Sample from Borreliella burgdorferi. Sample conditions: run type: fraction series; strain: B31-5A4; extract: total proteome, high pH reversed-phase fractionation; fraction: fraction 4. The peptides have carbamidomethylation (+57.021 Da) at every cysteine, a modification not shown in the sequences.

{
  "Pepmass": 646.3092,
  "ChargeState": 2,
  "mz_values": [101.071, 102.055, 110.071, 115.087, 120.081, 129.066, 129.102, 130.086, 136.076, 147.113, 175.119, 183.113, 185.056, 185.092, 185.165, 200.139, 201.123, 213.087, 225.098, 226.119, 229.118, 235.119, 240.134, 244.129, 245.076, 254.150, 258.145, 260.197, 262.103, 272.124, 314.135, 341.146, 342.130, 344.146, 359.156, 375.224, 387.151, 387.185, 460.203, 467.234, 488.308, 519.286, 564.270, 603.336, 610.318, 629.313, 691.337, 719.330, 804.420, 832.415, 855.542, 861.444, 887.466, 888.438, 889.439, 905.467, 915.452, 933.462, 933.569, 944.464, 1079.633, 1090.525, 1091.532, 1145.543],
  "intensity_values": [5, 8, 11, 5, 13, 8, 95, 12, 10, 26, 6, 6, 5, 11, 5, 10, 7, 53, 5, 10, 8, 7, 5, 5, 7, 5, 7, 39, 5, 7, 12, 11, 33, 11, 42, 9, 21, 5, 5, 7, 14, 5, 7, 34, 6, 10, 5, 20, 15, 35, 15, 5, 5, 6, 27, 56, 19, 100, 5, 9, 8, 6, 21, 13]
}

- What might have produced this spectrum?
  SVGDEGGFAPN[Deamidated]LK, 0.99

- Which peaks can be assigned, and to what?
  102.055	immonium E
120.081	immonium F
129.102	y1-H2O
130.086	y1-NH3
147.113	y1
226.119	b3-H2O
244.129	b3
260.197	y2
272.124	internal-VGD
341.146	b4-H2O
359.156	b4
375.224	y3
467.234	y9++
804.420	y8
915.452	y9-H2O
933.462	y9

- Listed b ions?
  b3 and b4.

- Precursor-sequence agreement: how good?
  The calculated m/z comes out at 646.3119, for an error of -4.1 ppm.

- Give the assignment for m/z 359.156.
  The peak at m/z 359.156 comes from b4, that is, the first 4 residues (SVGD), charge 1+.

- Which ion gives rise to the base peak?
  Assignment for m/z 933.462: y9, i.e. the last 9 residues (EGGFAPNLK), charge 1+.